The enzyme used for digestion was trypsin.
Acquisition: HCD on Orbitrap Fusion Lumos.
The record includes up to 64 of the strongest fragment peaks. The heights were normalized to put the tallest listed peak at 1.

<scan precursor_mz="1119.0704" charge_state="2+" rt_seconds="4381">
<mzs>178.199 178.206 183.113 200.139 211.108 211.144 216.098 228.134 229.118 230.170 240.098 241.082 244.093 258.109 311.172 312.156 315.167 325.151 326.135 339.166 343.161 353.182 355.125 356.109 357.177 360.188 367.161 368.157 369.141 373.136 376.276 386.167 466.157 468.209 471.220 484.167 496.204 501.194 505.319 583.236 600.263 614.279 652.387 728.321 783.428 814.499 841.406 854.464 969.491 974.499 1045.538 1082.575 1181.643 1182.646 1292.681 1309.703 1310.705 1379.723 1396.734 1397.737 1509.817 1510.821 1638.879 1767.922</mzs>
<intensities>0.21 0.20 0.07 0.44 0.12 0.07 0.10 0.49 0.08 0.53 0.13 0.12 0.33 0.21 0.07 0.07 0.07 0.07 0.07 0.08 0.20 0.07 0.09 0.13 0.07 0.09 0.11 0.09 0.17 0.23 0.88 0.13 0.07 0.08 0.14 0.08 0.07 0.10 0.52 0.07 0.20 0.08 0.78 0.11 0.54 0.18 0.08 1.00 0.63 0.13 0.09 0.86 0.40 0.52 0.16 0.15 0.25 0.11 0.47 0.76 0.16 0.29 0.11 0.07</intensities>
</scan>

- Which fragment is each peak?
  a2 (200.139); b2-17 (211.108); int(SQ) (216.098); b2 (228.134); int(LD) (229.118); whole tag (230.170); int(QE-18) (240.098); int(DQ) (244.093); int(QE) (258.109); a3 (315.167); b3-18 (325.151); b3-17 (326.135); b3 (343.161); int(DQE-18) (355.125); int(LDQ) (357.177); int(QEQ-18) (368.157); int(DQE) (373.136); y1 (376.276); int(QEQ) (386.167); b4 (471.220); int(DQEQ) (501.194); y2 (505.319); b5-17 (583.236); b5 (600.263); y3 (652.387); b6 (728.321); y4 (783.428); b7 (841.406); y5 (854.464); y6 (969.491); y7 (1082.575); y8 (1181.643); y8 M+1 (1182.646); y9-17 (1292.681); y9 (1309.703); y10 (1396.734); y10 M+1 (1397.737); y11 (1509.817); y11 M+1 (1510.821)

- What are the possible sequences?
  NLDQEQLSQVLDAMFEK[+229.1629] - 99%

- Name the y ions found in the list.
  y1, y2, y3, y4, y5, y6, y7, y8, y9, y10 and y11.

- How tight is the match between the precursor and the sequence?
  The calculated value is m/z 1119.0697, and the resulting error is +0.6 ppm.

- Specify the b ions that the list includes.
  b2, b3, b4, b5, b6 and b7.